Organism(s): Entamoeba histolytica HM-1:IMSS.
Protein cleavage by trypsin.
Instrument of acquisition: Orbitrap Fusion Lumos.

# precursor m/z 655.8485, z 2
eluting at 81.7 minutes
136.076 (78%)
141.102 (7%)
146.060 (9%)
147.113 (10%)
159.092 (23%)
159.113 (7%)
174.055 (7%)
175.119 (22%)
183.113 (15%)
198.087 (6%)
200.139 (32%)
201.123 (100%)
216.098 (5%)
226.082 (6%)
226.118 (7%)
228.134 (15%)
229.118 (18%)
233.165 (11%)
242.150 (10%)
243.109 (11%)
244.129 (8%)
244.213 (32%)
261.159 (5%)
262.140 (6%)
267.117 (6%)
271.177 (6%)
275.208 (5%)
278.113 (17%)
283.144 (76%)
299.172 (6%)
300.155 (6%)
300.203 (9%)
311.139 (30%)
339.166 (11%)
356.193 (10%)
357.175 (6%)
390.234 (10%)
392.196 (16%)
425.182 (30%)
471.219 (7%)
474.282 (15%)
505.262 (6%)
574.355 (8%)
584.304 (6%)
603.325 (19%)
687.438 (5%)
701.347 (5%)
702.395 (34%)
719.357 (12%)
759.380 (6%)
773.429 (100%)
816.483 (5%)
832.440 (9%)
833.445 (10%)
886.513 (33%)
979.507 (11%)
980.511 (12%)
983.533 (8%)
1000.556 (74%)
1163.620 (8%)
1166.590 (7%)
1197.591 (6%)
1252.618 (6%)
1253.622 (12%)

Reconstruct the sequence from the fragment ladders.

The precursor at m/z 655.8485, charge 2+, has a neutral mass of 1309.682 Da.

y series, read from the C-terminus, starting from water plus a proton (19.018):
y1 175.119: +156.101 = R
y3 474.282: +299.163 = a gap that may be L/I + W (this step gives no order)
y4 603.325: +129.043 = E
y5 702.395: +99.070 = V
y6 773.429: +71.034 = A
y7 886.513: +113.084 = L/I
y8 1000.556: +114.043 = N
y9 1163.620: +163.064 = Y
From the end of the y ladder to the whole peptide (MH+): 147.07 = F

b ions: N-terminus first, starting mass one proton (1.007):
b2 311.139: +310.132 = a gap that may be F + Y (this step gives no order)
b3 425.182: +114.043 = N

What the steps support is FYNLAVE<gap 299.163>R; they leave the rest open. L is written for L/I.

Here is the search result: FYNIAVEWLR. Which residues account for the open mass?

- WL: calculated 299.163, observed 299.163
Whole peptide: calculated 1309.682 Da, measured 1309.682.

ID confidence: 0.99
What each peak is: y6 = 773.429; internal-VE-CO = 201.123; imm. Y = 136.076; a2 = 283.144; y8 = 1000.556; y5 = 702.395; y7 = 886.513; internal-NI-CO = 200.139; b2 = 311.139; b3 = 425.182; imm. W = 159.092; y1 = 175.119; y4 = 603.325; internal-VE = 229.118; internal-YN = 278.113; internal-NI = 228.134; y3 = 474.282; y8-NH3 = 983.533; y9 = 1163.620; internal-AVE = 300.155; internal-NIA = 299.172; y2-NH3 = 271.177